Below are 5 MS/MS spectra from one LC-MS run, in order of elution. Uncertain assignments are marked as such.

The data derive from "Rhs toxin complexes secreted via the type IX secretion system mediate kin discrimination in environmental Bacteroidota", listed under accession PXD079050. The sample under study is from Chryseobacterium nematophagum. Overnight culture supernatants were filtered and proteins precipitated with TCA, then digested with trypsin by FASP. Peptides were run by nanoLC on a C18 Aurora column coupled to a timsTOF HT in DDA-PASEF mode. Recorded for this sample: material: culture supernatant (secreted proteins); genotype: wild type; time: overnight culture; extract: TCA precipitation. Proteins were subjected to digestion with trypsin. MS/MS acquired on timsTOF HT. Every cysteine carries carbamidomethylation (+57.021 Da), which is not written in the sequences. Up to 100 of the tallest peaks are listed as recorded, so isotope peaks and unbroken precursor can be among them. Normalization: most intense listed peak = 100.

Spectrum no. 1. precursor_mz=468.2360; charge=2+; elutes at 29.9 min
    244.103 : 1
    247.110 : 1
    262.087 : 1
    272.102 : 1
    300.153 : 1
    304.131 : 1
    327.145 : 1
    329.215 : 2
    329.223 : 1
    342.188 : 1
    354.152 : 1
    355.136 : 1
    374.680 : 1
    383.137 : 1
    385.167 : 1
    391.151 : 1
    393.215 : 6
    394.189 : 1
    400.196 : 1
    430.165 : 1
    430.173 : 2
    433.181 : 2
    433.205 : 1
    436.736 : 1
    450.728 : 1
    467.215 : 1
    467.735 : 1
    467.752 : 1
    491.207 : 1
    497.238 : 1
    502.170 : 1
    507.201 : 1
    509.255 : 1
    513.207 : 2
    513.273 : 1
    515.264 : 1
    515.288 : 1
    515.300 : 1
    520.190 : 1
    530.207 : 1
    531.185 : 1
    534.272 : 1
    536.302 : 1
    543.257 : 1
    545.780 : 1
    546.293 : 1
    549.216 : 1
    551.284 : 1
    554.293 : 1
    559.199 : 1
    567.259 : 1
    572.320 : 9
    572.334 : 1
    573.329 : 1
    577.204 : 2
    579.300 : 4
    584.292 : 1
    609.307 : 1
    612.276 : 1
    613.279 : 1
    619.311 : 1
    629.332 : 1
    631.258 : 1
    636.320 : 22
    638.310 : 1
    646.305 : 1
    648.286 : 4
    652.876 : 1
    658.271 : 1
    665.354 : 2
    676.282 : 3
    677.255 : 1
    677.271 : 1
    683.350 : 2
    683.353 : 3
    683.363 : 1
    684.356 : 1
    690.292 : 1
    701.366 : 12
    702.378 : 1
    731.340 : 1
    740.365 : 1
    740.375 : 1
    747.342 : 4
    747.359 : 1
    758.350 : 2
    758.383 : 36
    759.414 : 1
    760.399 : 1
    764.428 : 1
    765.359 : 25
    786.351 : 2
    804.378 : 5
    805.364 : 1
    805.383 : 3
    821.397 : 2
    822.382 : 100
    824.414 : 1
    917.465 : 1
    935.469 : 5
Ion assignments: y3 +M(ox)VK = 393.215, y4 +W = 579.300, y5 +G = 636.320, y6 +Q(deam) = 765.359, y7 +G = 822.382, b3 +IGQ(deam) = 300.153, b5 +GW = 543.257, b6 +M(ox) = 690.292, y4-CH4SO = 515.300, y5-CH4SO = 572.320, y6-CH4SO = 701.366, y7-CH4SO = 758.383, y7-NH3 = 805.364, a5 = 515.264, parent = 935.469, M(ox)V internal = 247.110, GQ(deam)GW internal = 430.173, Q(deam)GWM(ox) internal = 520.190
Rank 1: IGQ(deam)GWM(ox)VK
How sure: very high
Theoretical neutral mass: 934.4582 Da
Explained intensity: 71%
Observed mass: 934.457 Da
Order taken from the database: V7-K8

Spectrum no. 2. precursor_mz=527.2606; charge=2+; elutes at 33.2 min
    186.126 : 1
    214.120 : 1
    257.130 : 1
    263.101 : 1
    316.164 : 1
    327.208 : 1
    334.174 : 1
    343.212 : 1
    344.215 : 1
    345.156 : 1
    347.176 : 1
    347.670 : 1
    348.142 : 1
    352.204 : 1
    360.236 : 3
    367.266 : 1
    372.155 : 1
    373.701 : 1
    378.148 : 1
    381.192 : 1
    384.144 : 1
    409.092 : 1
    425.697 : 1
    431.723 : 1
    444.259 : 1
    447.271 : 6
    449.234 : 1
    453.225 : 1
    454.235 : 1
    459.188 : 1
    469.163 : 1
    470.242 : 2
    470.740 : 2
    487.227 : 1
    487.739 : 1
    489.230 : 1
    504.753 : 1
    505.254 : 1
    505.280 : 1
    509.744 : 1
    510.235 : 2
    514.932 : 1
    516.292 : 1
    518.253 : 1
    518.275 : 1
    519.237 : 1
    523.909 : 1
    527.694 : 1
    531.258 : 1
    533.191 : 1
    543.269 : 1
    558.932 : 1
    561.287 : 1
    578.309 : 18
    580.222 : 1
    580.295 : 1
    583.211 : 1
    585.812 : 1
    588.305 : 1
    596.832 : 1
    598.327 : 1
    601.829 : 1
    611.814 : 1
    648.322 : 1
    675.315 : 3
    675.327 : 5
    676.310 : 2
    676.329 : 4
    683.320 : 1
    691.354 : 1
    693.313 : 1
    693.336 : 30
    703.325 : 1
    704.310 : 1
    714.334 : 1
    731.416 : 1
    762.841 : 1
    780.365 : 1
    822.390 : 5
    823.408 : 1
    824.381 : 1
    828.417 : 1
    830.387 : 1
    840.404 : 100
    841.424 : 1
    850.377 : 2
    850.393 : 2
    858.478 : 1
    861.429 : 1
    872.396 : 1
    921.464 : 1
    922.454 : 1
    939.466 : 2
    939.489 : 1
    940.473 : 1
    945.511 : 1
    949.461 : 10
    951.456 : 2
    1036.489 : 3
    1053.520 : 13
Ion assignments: y3 +GKR = 360.236, y4 +S = 447.271, y5 +M = 578.309, y6 +D = 693.336, y7 +F = 840.404, y8 +V = 939.466, y8 2+ = 470.242, b2 +NV = 214.120, y3-NH3 = 343.212, y5-NH3 = 561.287, y6-H2O = 675.327, y6-NH3 = 676.310, y7-H2O = 822.390, y8-H2O = 921.464, y8-NH3 = 922.454, b4-NH3 = 459.188, a2 = 186.126, parent-H2O 2+ = 518.253, parent = 1053.520, FD internal = 263.101, y8 2+ isotope = 470.740, y6-H2O isotope = 676.329, y8 isotope = 940.473
Rank 1: NVFDMSGKR
How sure: very high
Theoretical neutral mass: 1052.5073 Da
Explained intensity: 76%
Observed mass: 1052.507 Da
Order taken from the database: G7-R9

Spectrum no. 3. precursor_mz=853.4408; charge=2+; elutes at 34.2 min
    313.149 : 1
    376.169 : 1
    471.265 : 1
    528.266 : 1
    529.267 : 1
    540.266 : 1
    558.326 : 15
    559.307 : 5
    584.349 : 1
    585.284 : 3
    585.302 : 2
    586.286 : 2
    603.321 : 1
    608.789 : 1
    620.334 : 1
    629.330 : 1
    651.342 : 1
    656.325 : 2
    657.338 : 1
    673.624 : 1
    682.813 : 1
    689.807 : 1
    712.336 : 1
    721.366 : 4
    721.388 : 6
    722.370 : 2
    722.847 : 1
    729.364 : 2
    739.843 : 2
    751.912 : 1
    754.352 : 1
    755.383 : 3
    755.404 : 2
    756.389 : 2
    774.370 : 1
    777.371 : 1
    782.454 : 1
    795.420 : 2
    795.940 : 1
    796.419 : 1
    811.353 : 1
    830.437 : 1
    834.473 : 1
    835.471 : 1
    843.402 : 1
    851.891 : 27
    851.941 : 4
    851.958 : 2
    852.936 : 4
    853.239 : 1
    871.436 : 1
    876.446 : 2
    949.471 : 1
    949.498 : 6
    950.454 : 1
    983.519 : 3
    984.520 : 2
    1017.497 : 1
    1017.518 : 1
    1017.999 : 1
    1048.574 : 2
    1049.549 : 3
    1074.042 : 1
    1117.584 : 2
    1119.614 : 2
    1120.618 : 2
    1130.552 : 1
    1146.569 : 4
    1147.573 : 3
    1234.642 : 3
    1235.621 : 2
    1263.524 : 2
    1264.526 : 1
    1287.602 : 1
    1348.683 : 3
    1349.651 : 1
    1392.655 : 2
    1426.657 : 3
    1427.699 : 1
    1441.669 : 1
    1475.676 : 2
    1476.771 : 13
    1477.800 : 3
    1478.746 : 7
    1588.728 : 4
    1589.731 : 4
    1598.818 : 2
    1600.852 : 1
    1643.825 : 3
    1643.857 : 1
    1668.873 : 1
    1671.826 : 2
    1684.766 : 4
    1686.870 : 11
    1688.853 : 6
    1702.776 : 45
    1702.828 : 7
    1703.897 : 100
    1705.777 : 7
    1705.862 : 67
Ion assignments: y5 = 558.326, y6 +Y = 721.388, y7 +I = 834.473, y8 +D = 949.498, y9 +V = 1048.574, y10 +A = 1119.614, y11 +D = 1234.642, y12 +N = 1348.683, y13 +K = 1476.771, y14 2+ +L = 795.420, b4 = 471.265, b8 = 871.436, b10-NH3 = 1130.552, b13-H2O 2+ = 721.366, y7 isotope = 835.471, y10 isotope = 1120.618
Rank 1: N(deam)LKNDAVDIYPSQVK with an M+1 precursor
How sure: moderate
Observed mass: 1704.867 Da (M+1 peak)

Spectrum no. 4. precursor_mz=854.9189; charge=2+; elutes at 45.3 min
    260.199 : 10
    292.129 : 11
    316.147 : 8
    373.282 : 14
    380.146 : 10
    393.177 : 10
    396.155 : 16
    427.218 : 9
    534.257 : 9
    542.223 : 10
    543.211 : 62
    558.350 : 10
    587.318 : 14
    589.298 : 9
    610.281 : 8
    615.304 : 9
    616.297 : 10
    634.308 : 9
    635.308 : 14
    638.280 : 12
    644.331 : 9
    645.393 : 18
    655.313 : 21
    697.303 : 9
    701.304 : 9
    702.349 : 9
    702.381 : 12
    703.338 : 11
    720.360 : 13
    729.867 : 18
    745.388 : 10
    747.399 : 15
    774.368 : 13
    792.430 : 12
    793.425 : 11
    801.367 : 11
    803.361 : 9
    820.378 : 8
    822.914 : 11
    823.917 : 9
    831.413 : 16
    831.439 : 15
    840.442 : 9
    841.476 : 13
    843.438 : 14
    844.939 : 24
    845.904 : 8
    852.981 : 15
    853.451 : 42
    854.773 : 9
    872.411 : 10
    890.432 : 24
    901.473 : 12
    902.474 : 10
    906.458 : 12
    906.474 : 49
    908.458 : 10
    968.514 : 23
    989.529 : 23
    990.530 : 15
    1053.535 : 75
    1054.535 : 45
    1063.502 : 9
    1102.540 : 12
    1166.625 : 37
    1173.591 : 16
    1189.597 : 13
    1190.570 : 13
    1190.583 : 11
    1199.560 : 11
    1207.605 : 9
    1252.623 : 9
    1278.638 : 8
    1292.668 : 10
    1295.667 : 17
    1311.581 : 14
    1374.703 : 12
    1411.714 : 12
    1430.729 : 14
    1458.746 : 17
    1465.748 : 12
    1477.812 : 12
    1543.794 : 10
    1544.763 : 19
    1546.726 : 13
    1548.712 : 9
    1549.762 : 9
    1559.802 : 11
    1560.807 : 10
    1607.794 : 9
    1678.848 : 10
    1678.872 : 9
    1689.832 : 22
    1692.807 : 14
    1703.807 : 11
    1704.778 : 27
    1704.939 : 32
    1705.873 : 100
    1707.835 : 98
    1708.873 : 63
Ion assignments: y2 +IK = 260.199, y3 +I = 373.282, y6 +SGQ = 645.393, y7 +M(ox) = 792.430, y8 +N = 906.474, y9 +F = 1053.535, y10 +I = 1166.625, y11 +Q(deam) = 1295.667, y12 +Y = 1458.746, y12 2+ = 729.867, b4 = 543.211, b6 +IF = 803.361, y11-NH3 = 1278.638, b3-H2O = 396.155, b5-H2O = 638.280, parent-CH4SO 2+ = 822.914, parent-H2O 2+ = 845.904, SYQ(deam) internal = 380.146, y9 isotope = 1054.535
Rank 1: YSYQ(deam)IFNM(ox)SGQIIK
How sure: very high
Theoretical neutral mass: 1707.8178 Da
Explained intensity: 26%
Observed mass: 1707.823 Da
Order taken from the database: Y1-S2, S9-Q11, I13-K14

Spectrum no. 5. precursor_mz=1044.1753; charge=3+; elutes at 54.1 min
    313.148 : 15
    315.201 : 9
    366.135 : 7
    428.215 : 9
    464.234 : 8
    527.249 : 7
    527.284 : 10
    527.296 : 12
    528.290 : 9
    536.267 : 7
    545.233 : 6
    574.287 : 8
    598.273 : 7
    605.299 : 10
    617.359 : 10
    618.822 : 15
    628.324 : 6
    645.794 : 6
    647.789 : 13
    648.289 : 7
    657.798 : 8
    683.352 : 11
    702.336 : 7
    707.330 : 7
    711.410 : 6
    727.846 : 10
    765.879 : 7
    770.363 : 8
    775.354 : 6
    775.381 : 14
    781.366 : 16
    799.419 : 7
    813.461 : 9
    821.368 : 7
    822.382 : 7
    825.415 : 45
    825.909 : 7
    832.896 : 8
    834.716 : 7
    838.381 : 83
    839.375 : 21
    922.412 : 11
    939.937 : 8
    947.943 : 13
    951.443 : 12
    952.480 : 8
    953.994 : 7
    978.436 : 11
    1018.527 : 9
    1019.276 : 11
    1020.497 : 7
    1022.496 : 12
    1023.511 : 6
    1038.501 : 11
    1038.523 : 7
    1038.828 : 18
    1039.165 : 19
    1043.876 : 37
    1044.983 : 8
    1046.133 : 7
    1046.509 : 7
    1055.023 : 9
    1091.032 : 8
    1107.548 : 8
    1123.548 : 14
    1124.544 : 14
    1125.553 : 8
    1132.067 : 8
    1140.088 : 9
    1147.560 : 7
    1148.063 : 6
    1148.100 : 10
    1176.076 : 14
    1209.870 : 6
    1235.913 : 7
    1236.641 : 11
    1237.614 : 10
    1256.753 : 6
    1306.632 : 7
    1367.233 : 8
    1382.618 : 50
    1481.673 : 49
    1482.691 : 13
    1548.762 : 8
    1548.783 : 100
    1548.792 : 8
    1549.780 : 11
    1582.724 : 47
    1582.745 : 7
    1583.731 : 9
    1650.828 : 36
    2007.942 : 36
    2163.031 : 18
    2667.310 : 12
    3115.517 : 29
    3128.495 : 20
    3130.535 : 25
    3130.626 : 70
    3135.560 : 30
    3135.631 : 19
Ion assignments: y4 = 464.234, y6 +MW = 781.366, y7 +G = 838.381, y8 +L = 951.443, y9 +A = 1022.496, y10 +T = 1123.548, y11 +I = 1236.641, y11 2+ = 618.822, y14 +PSQ = 1548.783, y15 2+ +T = 825.415, b6 = 605.299, b8 +DT = 821.368, b9 +T = 922.412, b14 = 1382.618, b15 +V = 1481.673, b16 +T = 1582.724, b20 = 2007.942, b26 = 2667.310, y14-H2O 2+ = 765.879, b22-NH3 = 2163.031, parent-NH3 3+ = 1038.501, PSQIT internal = 527.284, y15 2+ isotope = 825.909, parent-NH3 3+ isotope = 1038.828, parent-NH3 3+ 2nd isotope = 1039.165, y10 isotope = 1124.544, y10 2nd isotope = 1125.553, y14 isotope = 1549.780, b16 isotope = 1583.731
Rank 1: YIN(deam)GGVDTTSSTNAVTPSQITALGMWDTTK
How sure: moderate
Observed mass: 3129.504 Da